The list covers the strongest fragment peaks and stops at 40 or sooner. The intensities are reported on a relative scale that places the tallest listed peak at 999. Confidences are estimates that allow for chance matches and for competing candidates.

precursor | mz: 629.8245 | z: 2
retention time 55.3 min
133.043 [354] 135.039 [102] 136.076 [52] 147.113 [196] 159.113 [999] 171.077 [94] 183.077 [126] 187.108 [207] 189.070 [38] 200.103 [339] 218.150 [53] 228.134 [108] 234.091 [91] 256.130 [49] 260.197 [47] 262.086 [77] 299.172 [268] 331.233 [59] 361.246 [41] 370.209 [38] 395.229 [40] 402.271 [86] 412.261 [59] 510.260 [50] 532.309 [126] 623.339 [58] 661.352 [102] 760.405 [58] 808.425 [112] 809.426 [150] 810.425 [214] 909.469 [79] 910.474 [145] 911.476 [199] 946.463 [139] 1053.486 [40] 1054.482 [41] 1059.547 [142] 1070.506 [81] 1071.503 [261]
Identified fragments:
147.113 y1 +K
395.229 y3 +TF
510.260 y4 +D
623.339 y5 +L
760.405 y6 +H
946.463 y8 +GE
1059.547 y9 +L
200.103 b2 +AQ
370.209 b4 +LG
183.077 b2-NH3
299.172 internal QLG
Putative peptide: AQLGEHLDTFK (confident, 99%)
Mods: none
Theoretical neutral mass: 1257.6354 Da
Precursor error: -0.7 ppm
Explained intensity: 26%
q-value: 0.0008
Residues the ladder does not order: A1-Q2, T9-F10

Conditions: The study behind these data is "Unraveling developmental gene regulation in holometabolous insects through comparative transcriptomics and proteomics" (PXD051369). The sample was obtained from Bombyx mori. Enzyme: trypsin. Mass spectrometer: Orbitrap Exploris 480. Fragmentation method: HCD.